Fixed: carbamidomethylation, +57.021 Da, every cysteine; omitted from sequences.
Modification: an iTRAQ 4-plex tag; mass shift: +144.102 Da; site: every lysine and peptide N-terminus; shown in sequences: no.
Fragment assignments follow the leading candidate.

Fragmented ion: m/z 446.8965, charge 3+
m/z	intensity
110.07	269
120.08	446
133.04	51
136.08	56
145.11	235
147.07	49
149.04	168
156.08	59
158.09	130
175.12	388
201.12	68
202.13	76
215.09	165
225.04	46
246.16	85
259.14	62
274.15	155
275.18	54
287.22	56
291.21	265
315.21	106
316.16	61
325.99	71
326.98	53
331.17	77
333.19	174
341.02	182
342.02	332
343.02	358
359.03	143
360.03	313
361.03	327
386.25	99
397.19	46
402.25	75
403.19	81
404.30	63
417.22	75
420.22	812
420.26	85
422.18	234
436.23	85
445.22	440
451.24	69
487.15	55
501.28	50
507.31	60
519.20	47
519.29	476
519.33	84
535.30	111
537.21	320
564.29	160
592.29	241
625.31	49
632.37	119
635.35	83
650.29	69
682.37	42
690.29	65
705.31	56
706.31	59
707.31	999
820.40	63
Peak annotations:
immonium F	120.08
tag ion	145.11
y1-NH3+	158.09
y1+	175.12
a1+	246.16
y2-NH3+	259.14
b1+	274.15
y3-NH3+	316.16
b2+	331.17
y3+	333.19
y4-NH3+	403.19
a3+	417.22
y4+	420.22
b3+	445.22
y5-H2O+	501.28
y5+	519.29
a4+	564.29
b4+	592.29
y6+	632.37
b5-NH3+	690.29
b5+	707.31
b6+	820.40
Putative IDs:
* EGNFDIVSGTR (confidence 0.99)
Elemental formula: C54[13C]3H91N16[15N]O20
Backbone bonds with an ion: 9 of 10
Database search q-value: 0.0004
Protein: Dolichol-phosphate mannosyltransferase subunit 1 (Dpm1, O70152)
Position in protein: 137-147
Precursor neutral mass: 1337.668 Da

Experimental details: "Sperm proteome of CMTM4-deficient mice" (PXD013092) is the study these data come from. The sample is from Mus musculus. The sample: material: sperm; itraq mix: Cmtm4 knockout and wild type. Digestion of the proteins employed trypsin. Instrument | Q Exactive.